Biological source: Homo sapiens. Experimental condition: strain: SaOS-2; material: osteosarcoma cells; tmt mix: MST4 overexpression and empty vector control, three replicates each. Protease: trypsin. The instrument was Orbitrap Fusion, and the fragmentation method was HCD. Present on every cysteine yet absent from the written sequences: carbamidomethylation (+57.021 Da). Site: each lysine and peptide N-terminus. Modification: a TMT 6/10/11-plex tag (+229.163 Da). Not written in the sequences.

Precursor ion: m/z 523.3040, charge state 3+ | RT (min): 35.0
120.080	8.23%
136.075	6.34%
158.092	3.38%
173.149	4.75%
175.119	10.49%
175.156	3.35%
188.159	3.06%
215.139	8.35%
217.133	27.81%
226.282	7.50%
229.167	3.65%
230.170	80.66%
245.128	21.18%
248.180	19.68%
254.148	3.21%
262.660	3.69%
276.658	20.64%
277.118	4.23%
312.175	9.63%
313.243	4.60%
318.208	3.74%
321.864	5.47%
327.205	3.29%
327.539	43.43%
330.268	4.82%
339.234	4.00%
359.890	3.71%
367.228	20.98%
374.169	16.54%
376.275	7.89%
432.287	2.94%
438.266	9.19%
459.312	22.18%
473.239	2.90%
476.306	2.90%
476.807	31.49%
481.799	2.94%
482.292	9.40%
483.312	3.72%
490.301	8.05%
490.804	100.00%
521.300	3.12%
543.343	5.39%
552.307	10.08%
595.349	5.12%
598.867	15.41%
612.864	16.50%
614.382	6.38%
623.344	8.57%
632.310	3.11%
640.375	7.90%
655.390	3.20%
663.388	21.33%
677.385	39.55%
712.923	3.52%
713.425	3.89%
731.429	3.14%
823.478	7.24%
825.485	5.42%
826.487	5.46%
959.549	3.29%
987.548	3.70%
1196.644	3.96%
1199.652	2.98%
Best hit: HANAKPFEVP
Estimated confidence: 99%
PTMs: only the fixed ones; Elemental formula: C67[13C]8H116N16[15N]2O18; Mass error: -1.4 ppm; Share of listed intensity explained: 52%; Neutral mass: 1566.890 Da; Peptide ends: one end was not made by the enzyme; Residues the ladder does not order: P6-F7, V9-P10
What each peak is:
y2 215.139
b1 367.228
b2 438.266
b3 552.307
b3^2 276.658
b4 623.344
b4^2 312.175
b5^2 490.804
b7^2 612.864
b8^2 677.385
y4-H2O 473.239
b5-H2O^2 481.799
b5-NH3^2 482.292
a1 339.234
a4 595.349
int(PFE) 374.169
int(NAK) 543.343
int(ANAK) 614.382
int(KPFE) 731.429
imm F 120.080
tag ion 230.170